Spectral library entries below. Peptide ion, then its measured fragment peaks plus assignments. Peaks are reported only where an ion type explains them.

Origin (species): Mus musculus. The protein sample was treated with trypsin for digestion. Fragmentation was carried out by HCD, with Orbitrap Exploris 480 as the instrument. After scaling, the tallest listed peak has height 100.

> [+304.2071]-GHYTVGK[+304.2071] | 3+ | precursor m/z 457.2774
136.077 100 imm Y
173.130 7 internal-TV-CO
201.125 3 internal-TV
237.125 10 internal-YT-CO
247.110 4 internal-YT-H2O
250.153 31 b2++
265.121 5 internal-YT
305.216 12 tag ion
331.685 4 b3++
362.238 31 b1+
373.204 23 b4-H2O++
382.209 11 b4++
451.323 10 y1+
471.303 16 a2+
499.298 82 b2+
508.345 45 y2+
607.414 18 y3+
634.367 4 a3+
662.364 4 b3+
708.463 10 y4+
P(correct): 95%

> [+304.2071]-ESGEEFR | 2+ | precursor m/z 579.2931
120.082 63 imm F
157.110 4 y1-H2O+
158.093 27 y1-NH3+
175.120 87 y1+
274.105 9 internal-SGE
305.163 21 y2-NH3+
305.216 3 tag ion
316.116 5 internal-GEE
322.190 100 y2+
403.149 7 internal-SGEE
406.264 4 a1+
434.259 15 b1+
451.233 19 y3+
521.293 7 b2+
637.299 10 y5+
679.363 13 a4+
707.357 40 b4+
724.330 45 y6+
808.407 12 a5+
836.402 46 b5+
P(correct): 90%

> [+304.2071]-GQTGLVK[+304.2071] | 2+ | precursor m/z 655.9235
305.216 55 tag ion
334.245 9 a1+
362.238 23 b1+
451.323 100 y1+
490.298 25 b2+
550.393 62 y2+
591.347 30 b3+
630.355 9 b4-H2O+
648.368 37 b4+
663.477 32 y3+
720.498 30 y4+
733.457 24 a5+
761.453 86 b5+
821.548 26 y5+
860.522 65 b6+
949.603 10 y6+
P(correct): 99%

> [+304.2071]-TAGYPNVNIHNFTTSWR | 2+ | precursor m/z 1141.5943
120.081 14 imm F
136.077 33 imm Y
158.093 8 y1-NH3+
159.093 10 imm W
175.120 88 y1+
305.216 58 tag ion
311.173 8 internal-PNV
378.269 8 a1+
406.265 63 b1+
425.218 16 internal-PNVN
459.292 11 b2-H2O+
477.304 30 b2+
532.258 8 y4-NH3+
534.324 100 b3+
538.302 12 internal-PNVNI
549.281 9 y4+
650.330 16 y5+
669.394 69 a4+
675.361 10 internal-PNVNIH
697.389 96 b4+
797.400 19 y6+
911.441 27 y7+
1007.560 12 b7+
1031.478 9 y8-NH3+
1048.502 35 y8+
1049.506 37 y8+ isotope
1121.602 15 b8+
1122.602 16 b8+ isotope
1133.086 13 p-NH3++
1133.587 21 p-NH3++ isotope
1161.591 8 y9+
1275.630 25 y10+
1276.634 33 y10+ isotope
1568.782 13 y13-NH3+
1585.798 43 y13+
1805.889 11 y15+
1876.926 9 y16+
P(correct): 99%

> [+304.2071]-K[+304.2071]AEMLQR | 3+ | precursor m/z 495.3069
158.094 18 y1-NH3+
175.120 100 y1+
226.120 5 y5+++
286.153 7 y2-NH3+
303.180 8 y2+
305.216 20 tag ion
369.265 6 b1++
416.264 6 y3+
469.305 29 b3++
530.278 5 y4-NH3+
534.828 23 b4++
547.306 29 y4+
591.369 11 b5++
676.350 4 y5+
747.385 13 y6+
P(correct): 99%